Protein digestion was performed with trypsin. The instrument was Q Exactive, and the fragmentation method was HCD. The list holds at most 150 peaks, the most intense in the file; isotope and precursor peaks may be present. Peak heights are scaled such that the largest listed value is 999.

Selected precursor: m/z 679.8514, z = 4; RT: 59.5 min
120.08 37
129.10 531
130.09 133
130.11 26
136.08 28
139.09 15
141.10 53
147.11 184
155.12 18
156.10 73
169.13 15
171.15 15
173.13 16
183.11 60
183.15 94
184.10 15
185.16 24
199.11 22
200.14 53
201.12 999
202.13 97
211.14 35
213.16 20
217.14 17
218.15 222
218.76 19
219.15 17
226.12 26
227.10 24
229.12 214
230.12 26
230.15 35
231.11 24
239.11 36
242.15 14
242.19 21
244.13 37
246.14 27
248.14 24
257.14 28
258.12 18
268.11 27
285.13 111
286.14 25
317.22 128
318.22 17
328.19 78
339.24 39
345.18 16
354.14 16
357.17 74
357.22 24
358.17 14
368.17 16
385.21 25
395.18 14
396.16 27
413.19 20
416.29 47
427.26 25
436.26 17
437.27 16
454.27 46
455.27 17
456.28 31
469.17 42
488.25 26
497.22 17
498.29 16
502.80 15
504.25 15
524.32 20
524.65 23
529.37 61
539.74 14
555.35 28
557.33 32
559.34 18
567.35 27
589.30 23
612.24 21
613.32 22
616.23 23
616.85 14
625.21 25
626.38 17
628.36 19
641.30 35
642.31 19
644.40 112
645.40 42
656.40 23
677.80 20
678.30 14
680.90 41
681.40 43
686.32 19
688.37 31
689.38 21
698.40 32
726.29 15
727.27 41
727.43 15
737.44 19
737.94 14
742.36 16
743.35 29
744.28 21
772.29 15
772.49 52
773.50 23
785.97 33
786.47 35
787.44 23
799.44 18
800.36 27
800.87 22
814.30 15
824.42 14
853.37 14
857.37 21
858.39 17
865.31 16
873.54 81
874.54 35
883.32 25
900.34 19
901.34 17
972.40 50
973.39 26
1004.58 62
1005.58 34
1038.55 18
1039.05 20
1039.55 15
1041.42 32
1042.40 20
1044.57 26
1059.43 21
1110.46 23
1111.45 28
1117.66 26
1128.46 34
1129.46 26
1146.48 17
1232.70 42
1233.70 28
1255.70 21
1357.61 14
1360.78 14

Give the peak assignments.
| m/z | ion |
|---|---|
| 147.11 | y1 |
| 218.15 | y2 |
| 317.22 | y3 |
| 416.29 | y4 |
| 529.37 | y5 |
| 644.40 | y6 |
| 772.49 | y7 |
| 873.54 | y8 |
| 437.27 | y8^2 |
| 1004.58 | y9 |
| 502.80 | y9^2 |
| 1117.66 | y10 |
| 559.34 | y10^2 |
| 1232.70 | y11 |
| 616.85 | y11^2 |
| 1360.78 | y12 |
| 454.27 | y12^3 |
| 737.44 | y13^2 |
| 785.97 | y14^2 |
| 524.32 | y14^3 |
| 1038.55 | y19^2 |
| 229.12 | b2 |
| 357.17 | b3 |
| 504.25 | b4 |
| 641.30 | b5 |
| 742.36 | b6 |
| 857.37 | b7 |
| 972.40 | b8 |
| 1059.43 | b9 |
| 1146.48 | b10 |
| 800.36 | b14^2 |
| 129.10 | y1-18 |
| 130.09 | y1-17 |
| 200.14 | y2-18 |
| 626.38 | y6-18 |
| 1041.42 | b9-18 |
| 1042.40 | b9-17 |
| 1128.46 | b10-18 |
| 201.12 | a2 |
| 183.15 | internal PL-28 |
| 185.16 | internal LV-28 |
| 211.14 | internal PL |
| 213.16 | internal LV |
| 230.15 | internal TK |
| 239.11 | internal HT |
| 242.15 | internal IQ |
| 242.19 | internal LK |
| 244.13 | internal KD |
| 257.14 | internal FH-28 |
| 285.13 | internal FH |
| 328.19 | internal DLV |
| 339.24 | internal PLK |
| 345.18 | internal TKD |
| 354.14 | internal HTD |
| 385.21 | internal SSPL |
| 413.19 | internal QFH |
| 427.26 | internal DLVV |
| 456.28 | internal KDLV |
| 469.17 | internal HTDD |
| 488.25 | internal KDIM |
| 567.35 | internal PLKDI |
| 120.08 | immonium F |
| 130.11 | y1-18 iso1 |
| 202.13 | a2 iso1 |
| 219.15 | y2 iso1 |
| 230.12 | b2 iso1 |
| 286.14 | internal FH iso1 |
| 318.22 | y3 iso1 |
| 358.17 | b3 iso1 |
| 524.65 | y14^3 iso1 |
| 642.31 | b5 iso1 |
| 645.40 | y6 iso1 |
| 737.94 | y13^2 iso1 |
| 786.47 | y14^2 iso1 |
| 800.87 | b14^2 iso1 |
| 874.54 | y8 iso1 |
| 1005.58 | y9 iso1 |
| 1039.05 | y19^2 iso1 |
| 1039.55 | y19^2 iso2 |
| 1129.46 | b10-18 iso1 |
| 1233.70 | y11 iso1 |

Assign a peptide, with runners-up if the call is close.
DIQFHTDDSSPLKDIMTKDLVVAK
Conf.: almost certain

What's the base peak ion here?
The peak at m/z 201.12 is the ion a2, which here means the first 2 residues (DI), charge 1+, minus CO.